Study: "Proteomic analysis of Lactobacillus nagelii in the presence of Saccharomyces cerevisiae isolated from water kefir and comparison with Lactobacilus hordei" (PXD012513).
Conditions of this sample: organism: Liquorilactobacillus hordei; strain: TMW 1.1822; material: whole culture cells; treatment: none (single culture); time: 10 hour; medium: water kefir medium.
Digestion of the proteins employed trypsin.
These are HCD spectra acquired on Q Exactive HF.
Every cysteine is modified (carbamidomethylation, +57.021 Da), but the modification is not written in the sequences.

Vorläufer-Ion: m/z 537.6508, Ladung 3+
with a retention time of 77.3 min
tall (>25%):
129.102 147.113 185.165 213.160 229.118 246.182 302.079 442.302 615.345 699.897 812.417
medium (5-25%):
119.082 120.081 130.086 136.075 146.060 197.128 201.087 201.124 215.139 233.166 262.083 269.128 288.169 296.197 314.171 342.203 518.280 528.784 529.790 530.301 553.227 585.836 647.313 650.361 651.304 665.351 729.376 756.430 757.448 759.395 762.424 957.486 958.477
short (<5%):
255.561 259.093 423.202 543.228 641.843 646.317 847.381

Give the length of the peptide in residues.
15 residues.

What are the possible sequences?
VIVELGDKSLDPVVK, 0.99

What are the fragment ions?
y1	147.11
y2	246.18
y4	442.30
y7	757.45
y11(2+)	585.84
y12(2+)	650.36
y13(2+)	699.90
y14(2+)	756.43
b2	213.16
y1-H2O	129.10
y1-NH3	130.09
y12-NH3(2+)	641.84
a2	185.17
PV internal	197.13
SL internal	201.12
VE internal	229.12
PVV internal	296.20
IVE internal	342.20

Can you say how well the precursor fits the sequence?
The calculated m/z equals 537.6503; accordingly, the error equals +0.9 ppm.

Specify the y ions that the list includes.
y1, y2, y4, y7, y11, y12, y13 and y14.

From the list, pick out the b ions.
b2.

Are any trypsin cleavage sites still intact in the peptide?
Yes, 1: after K8.